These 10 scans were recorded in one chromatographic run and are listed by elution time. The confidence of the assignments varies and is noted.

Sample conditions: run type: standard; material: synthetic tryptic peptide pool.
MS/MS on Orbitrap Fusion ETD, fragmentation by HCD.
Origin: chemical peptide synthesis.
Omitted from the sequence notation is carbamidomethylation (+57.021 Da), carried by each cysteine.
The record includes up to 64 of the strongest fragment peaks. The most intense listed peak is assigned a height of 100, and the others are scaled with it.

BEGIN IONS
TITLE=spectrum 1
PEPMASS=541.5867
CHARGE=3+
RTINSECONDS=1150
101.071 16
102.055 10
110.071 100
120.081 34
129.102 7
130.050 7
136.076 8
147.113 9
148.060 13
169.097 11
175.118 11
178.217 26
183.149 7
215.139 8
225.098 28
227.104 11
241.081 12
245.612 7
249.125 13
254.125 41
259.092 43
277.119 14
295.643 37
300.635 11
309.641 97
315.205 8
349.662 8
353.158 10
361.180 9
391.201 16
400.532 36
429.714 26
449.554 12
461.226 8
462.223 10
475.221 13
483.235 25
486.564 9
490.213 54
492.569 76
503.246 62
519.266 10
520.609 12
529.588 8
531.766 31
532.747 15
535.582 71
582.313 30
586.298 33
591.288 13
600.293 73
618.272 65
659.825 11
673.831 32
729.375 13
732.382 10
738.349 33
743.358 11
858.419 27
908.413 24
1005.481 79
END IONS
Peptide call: HSQHQPPHLHFEE (99%)
Theoretical neutral mass: 1621.7386 Da
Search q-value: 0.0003
Ion assignments: immonium H (110.071) | b5(2+) (309.641) | y8 (1005.481) | b10(2+) (600.293) | precursor-H2O(3+) (535.582) | b5 (618.272) | y8(2+) (503.246) | b4 (490.213) | y2-H2O (259.092) | immonium F (120.081) | b12(2+) (738.349) | b11(2+) (673.831) | b9(2+) (531.766) | internal PPHLH (582.313) | b2 (225.098) | y7 (908.413) | immonium Q (101.071) | internal FE (277.119) | b10-H2O(2+) (591.288) | b8(2+) (475.221) | internal PPHLHF (729.375) | internal FE-CO (249.125) | y1 (148.060) | y12(2+) (743.358) | b5-H2O(2+) (300.635) | b3 (353.158) | a4 (462.223) | immonium E (102.055) | y1-H2O (130.050) | b4(2+) (245.612)

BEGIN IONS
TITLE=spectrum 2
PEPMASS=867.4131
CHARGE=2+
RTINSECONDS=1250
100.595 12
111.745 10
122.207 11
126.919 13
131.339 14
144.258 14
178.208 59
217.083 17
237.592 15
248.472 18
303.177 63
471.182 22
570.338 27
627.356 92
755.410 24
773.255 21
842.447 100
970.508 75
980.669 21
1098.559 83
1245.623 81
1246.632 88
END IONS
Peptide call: SENSAFQQSQGPAVQR (99%)
Theoretical neutral mass: 1732.8129 Da
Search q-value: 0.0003
Ion assignments: y8 (842.447) | y6 (627.356) | y11 13C (1246.632) | y10 (1098.559) | y11 (1245.623) | y9 (970.508) | y2 (303.177) | y5 (570.338) | y7 (755.410) | b5-H2O (471.182) | b2 (217.083)

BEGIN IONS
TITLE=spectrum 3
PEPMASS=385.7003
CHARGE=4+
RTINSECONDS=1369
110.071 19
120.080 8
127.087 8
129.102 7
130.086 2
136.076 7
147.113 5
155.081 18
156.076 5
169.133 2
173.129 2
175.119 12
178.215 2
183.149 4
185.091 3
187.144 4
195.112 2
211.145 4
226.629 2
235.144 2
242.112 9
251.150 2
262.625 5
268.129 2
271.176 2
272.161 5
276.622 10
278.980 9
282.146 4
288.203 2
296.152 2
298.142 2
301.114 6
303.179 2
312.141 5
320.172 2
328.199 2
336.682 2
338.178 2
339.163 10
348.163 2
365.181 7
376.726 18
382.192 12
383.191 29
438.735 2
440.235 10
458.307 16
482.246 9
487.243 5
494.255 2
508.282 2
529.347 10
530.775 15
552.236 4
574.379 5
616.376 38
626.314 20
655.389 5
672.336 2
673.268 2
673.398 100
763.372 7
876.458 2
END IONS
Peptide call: PPSTPPSLHWHQR (99%)
Theoretical neutral mass: 1538.7742 Da
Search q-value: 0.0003
Ion assignments: b4 (383.191) | y4 (626.314) | immonium H (110.071) | y8(2+) (530.775) | y1 (175.119) | y5(2+) (382.192) | y3 (440.235) | y7(2+) (482.246) | y5 (763.372) | b4-H2O (365.181) | b3 (282.146) | b2 (195.112) | y2 (303.179) | y6 (876.458) | internal SLH-H2O (320.172) | internal SLH (338.178) | y6(2+) (438.735)

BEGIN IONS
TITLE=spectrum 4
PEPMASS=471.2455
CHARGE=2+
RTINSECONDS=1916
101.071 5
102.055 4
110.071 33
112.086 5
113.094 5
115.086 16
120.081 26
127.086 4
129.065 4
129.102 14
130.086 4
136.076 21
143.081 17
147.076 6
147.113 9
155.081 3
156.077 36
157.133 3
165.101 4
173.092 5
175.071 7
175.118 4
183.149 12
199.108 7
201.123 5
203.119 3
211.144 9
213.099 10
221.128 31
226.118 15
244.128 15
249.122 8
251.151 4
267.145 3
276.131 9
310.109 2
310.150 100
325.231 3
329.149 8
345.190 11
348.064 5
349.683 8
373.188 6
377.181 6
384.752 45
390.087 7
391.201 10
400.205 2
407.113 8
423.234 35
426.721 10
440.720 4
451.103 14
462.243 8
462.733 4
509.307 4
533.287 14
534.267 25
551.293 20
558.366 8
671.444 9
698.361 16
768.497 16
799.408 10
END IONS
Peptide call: AATFQLPGH (99%)
Theoretical neutral mass: 940.4767 Da
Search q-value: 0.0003
Ion assignments: y3 (310.150) | y1 (156.077) | y4 (423.234) | immonium H (110.071) | internal TF-CO (221.128) | immonium F (120.081) | y5-NH3 (534.267) | y5 (551.293) | b2 (143.081) | a2 (115.086) | y6 (698.361) | b3-H2O (226.118) | b3 (244.128) | internal LP-CO (183.149) | y7 (799.408) | b4 (391.201) | y2 (213.099) | y8-H2O(2+) (426.721) | internal LP (211.144) | internal FQ (276.131) | internal TF (249.122) | precursor-H2O(2+) (462.243) | y6(2+) (349.683) | internal TFQ (377.181) | b4-H2O (373.188) | immonium Q (101.071) | internal AT (173.092) | internal PG-CO (127.086) | precursor-NH3(2+) (462.733) | internal PG (155.081) | y7(2+) (400.205)

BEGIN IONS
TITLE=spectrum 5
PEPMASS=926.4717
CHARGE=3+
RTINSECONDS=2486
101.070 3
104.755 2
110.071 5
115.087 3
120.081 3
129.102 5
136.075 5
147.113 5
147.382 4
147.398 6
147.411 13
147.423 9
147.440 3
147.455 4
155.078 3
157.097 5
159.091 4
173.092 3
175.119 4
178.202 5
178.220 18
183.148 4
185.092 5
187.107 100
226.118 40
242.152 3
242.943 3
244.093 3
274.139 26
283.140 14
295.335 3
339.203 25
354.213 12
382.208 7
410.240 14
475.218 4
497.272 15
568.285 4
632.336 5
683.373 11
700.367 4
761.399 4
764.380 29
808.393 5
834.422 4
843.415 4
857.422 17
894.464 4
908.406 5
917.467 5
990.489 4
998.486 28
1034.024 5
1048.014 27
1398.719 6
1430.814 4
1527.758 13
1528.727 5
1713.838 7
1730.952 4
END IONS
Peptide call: TALSNSPHSRYLAEWPQGVPQLASPA (90%)
Theoretical neutral mass: 2776.3933 Da
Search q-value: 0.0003
Ion assignments: y2 (187.107) | internal PQ (226.118) | b14(2+) (764.380) | b18(2+) (998.486) | b19(2+) (1048.014) | y3 (274.139) | internal PQL (339.203) | b15(2+) (857.422) | internal PQLAS (497.272) | internal PQLA (410.240) | internal PQG (283.140) | b14 (1527.758) | y7 (683.373) | internal PQGV (382.208) | b15 (1713.838) | b13 (1398.719) | b8 (808.393) | internal GV (157.097) | immonium H (110.071) | internal SP (185.092) | internal GV-CO (129.102) | immonium Y (136.075) | immonium W (159.091) | b2 (173.092) | internal QL (242.152) | b2-H2O (155.078) | immonium Q (101.070)

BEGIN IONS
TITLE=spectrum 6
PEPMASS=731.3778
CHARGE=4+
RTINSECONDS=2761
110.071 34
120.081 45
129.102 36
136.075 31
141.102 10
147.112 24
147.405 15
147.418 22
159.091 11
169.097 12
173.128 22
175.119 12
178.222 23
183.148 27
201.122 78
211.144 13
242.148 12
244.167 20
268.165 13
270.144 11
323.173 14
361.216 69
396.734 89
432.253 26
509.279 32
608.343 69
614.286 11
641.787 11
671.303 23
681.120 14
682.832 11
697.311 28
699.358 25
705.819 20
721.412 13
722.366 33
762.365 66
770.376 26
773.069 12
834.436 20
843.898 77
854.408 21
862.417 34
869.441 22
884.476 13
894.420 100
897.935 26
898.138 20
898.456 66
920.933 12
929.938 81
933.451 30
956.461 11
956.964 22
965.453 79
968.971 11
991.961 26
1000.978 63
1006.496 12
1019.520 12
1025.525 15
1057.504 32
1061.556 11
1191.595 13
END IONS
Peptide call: LSPATAPAVLAAATYLQM(ox)EHVVQACHR as its M+1 isotope (99%)
Theoretical neutral mass: 2920.4688 Da
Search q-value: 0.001
Ion assignments: y14(2+) (894.420) | y15(2+) (929.938) | y16(2+) (965.453) | b2 (201.122) | y13(2+) (843.898) | y12(2+) (762.365) | y17(2+) (1000.978) | immonium H (110.071) | y14-CH4SO(2+) (862.417) | y18(2+) (1057.504) | internal PATAPA (509.279) | immonium Y (136.075) | y16-CH4SO(2+) (933.451) | y11-NH3(2+) (697.311) | y17-H2O(2+) (991.961) | y15-CH4SO(2+) (897.935) | y6 (770.376) | y5 (671.303) | a2 (173.128) | y16-H2O(2+) 13C (956.964) | y7 (869.441) | y11(2+) (705.819) | y18-CH4SO(2+) (1025.525) | internal PAV (268.165) | y8 (1006.496) | y15-H2O(2+) (920.933) | internal PA (169.097) | y1 (175.119) | internal LQ (242.148) | y17-CH4SO(2+) (968.971) | y16-H2O(2+) (956.461) | y10(2+) (641.787) | internal PAT (270.144) | internal PA-CO (141.102)

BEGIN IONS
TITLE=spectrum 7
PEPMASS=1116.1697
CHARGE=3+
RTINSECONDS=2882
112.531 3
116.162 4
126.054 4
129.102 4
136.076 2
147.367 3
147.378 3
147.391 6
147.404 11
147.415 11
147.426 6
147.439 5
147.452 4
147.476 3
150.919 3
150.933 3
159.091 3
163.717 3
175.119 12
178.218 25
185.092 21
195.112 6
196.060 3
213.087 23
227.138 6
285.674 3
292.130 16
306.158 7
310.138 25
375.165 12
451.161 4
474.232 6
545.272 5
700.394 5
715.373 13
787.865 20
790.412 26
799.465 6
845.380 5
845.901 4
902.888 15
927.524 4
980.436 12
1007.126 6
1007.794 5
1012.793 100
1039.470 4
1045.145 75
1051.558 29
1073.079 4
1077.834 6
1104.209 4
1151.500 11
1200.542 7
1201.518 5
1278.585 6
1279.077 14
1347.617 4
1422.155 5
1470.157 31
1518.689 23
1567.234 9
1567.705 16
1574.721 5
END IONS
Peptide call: DPPPPGTQGVVYFADDDNTYSRELFEEMR as its M+1 isotope (85%)
Theoretical neutral mass: 3344.4932 Da
Ion assignments: y26(3+) (1012.793) | y27(3+) (1045.145) | y25(2+) (1470.157) | b3 (310.138) | b2 (213.087) | y26(2+) (1518.689) | a2 (185.092) | y12(2+) (787.865) | b3-H2O (292.130) | y14(2+) (902.888) | y21(2+) 13C (1279.077) | y1 (175.119) | y27(2+) (1567.234) | y2 (306.158) | y19(2+) (1200.542) | y21(2+) (1278.585) | y13(2+) (845.380) | y12 (1574.721) | immonium Y (136.076)

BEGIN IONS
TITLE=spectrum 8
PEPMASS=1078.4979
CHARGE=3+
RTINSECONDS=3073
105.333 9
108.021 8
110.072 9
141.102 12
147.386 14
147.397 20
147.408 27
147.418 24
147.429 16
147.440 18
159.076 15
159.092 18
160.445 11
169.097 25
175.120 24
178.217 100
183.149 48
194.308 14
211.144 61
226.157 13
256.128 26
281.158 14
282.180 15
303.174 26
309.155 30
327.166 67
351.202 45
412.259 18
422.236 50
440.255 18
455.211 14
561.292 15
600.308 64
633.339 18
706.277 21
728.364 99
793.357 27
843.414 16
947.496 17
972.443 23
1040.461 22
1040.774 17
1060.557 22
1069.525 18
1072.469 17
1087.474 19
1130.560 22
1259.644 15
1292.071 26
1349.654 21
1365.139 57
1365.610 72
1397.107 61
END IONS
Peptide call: LPASAPLFMLDLYHAM(ox)AGDDDEDGAPAEQR as its M+1 isotope (55%); LPASAPLFM(ox)LDLYHAMAGDDDEDGAPAEQR as its M+1 isotope (35%)
Ion assignments for the first candidate: y7 (728.364) | b26(2+) (1365.610) | y6-H2O(2+) (327.166) | y5 (600.308) | b2 (211.144) | y25(2+) (1397.107) | b5-H2O (422.236) | a2 (183.149) | b4-H2O (351.202) | y23(2+) (1292.071) | y2 (303.174) | internal PAS (256.128) | internal PA (169.097) | y1 (175.120) | y9 (972.443) | y29(3+) (1040.461) | y10 (1087.474) | b5 (440.255) | a5 (412.259) | precursor-NH3(3+) (1072.469) | y8 (843.414) | b3 (282.180) | internal AS (159.076) | internal PA-CO (141.102) | immonium H (110.072)

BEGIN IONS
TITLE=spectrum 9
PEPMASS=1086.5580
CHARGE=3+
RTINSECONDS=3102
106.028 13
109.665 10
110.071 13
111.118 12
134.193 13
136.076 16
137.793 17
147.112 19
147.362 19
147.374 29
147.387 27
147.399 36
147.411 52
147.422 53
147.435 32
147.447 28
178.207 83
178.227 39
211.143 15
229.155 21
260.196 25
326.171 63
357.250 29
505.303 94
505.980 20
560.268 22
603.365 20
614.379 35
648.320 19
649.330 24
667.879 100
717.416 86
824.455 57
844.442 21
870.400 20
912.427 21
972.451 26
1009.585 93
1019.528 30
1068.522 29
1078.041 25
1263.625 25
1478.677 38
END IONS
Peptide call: HLLHLPGLGAPVEVVDMGGTEDWALCQTLK as its M+1 isotope (90%)
Theoretical neutral mass: 3255.6420 Da
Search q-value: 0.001
Ion assignments: b13(2+) (667.879) | b10(2+) (505.303) | b10 (1009.585) | b14(2+) (717.416) | internal PVE (326.171) | b16(2+) (824.455) | y13 (1478.677) | b5 (614.379) | y8 (1019.528) | y10 (1263.625) | y2 (260.196) | y5 (649.330) | y16(2+) (912.427) | b12(2+) (603.365) | y1 (147.112) | internal LP (211.143) | immonium H (110.071)

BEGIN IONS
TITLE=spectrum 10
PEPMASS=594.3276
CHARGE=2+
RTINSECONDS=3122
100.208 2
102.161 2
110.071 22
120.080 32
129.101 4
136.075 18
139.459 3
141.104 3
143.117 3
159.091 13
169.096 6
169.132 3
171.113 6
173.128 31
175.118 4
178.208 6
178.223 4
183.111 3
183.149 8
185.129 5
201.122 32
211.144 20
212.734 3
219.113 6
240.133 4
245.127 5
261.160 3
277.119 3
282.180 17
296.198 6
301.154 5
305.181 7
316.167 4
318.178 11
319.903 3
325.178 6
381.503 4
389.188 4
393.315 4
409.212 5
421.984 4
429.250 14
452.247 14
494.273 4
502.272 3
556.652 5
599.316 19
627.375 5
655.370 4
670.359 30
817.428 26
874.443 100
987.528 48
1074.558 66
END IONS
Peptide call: ISLGFAFFGTK (99%)
Theoretical neutral mass: 1186.6386 Da
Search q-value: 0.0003
Ion assignments: y8 (874.443) | y10 (1074.558) | y9 (987.528) | immonium F (120.080) | b2 (201.122) | a2 (173.128) | y6 (670.359) | y7 (817.428) | y5 (599.316) | y4 (452.247) | internal LGF (318.178) | y3 (305.181) | internal FA (219.113) | internal LG (171.113) | b3-H2O (296.198) | y7(2+) (409.212) | y1-H2O (129.101) | y9(2+) (494.273) | internal LG-CO (143.117) | b2-H2O (183.111)